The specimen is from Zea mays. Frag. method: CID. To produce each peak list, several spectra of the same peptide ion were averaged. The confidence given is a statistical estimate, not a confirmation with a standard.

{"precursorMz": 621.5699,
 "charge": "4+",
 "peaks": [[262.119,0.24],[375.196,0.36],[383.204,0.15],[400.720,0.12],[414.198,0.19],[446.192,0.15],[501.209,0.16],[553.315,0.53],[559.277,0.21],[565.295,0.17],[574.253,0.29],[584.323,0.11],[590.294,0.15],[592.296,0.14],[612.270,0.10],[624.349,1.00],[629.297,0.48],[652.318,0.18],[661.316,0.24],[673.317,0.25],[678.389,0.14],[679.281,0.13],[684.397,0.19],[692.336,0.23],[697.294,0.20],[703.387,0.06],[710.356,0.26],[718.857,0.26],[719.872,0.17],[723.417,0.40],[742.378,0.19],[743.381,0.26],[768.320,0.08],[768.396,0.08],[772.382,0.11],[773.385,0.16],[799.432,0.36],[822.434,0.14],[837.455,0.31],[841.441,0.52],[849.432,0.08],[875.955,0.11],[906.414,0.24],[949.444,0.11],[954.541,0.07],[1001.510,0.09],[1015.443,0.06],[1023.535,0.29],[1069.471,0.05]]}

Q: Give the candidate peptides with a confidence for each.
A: NFLPGYQQVVQGEWNVAGIAHR - near certain

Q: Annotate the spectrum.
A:
ion	m/z
y(6)	624.349
y(5)	553.315
y(7)	723.417
b(3)	375.196
y(8)	837.455
y(9)	1023.535
internal PGYQQ	574.253
y(13)^2	718.857
y(13)-17^2	710.356
internal PGYQQV	673.317
b(2)	262.119
b(6)	692.336
internal VQGE	414.198
y(17)^3	652.318
internal QGEW	501.209
internal PGYQ	446.192
y(3)	383.204
y(14)^2	768.396

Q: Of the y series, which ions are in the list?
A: y3, y5, y6, y7, y8, y9, y13, y14 and y17.

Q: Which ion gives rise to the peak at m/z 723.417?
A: Assignment for m/z 723.417: y(7), i.e. the last 7 residues (VAGIAHR), charge 1+.